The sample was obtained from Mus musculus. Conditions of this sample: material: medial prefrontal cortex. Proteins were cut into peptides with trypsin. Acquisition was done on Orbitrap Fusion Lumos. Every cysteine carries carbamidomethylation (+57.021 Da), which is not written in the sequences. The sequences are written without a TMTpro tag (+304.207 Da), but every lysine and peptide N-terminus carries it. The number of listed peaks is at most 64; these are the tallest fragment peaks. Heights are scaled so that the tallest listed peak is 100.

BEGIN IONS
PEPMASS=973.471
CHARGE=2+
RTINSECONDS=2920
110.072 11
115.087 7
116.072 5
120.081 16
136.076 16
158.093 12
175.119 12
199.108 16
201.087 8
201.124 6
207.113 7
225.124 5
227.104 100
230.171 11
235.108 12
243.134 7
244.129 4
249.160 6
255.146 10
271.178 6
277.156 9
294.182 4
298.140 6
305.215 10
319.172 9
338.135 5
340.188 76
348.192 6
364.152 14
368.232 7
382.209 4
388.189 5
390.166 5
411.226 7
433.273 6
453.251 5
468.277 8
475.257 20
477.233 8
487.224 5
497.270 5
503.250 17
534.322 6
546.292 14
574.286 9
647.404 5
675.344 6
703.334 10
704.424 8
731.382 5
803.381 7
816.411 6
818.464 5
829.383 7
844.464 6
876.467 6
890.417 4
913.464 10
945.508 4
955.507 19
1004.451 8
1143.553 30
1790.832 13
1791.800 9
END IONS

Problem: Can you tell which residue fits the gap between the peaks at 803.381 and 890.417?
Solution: Measured gap 87.036 versus residue mass 87.032: a match to serine (S).

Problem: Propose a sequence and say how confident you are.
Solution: {"YGYDSNLFSFESGR": 0.99}

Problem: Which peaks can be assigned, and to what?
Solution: [(120.081, "imm(F)"), (136.076, "imm(Y)"), (158.093, "y1-NH3"), (175.119, "y1"), (305.215, "whole tag"), (319.172, "y3"), (468.277, "b1"), (803.381, "b4"), (829.383, "y7"), (890.417, "b5"), (1004.451, "b6"), (1143.553, "y10")]

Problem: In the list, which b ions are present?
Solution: b1, b4, b5 and b6.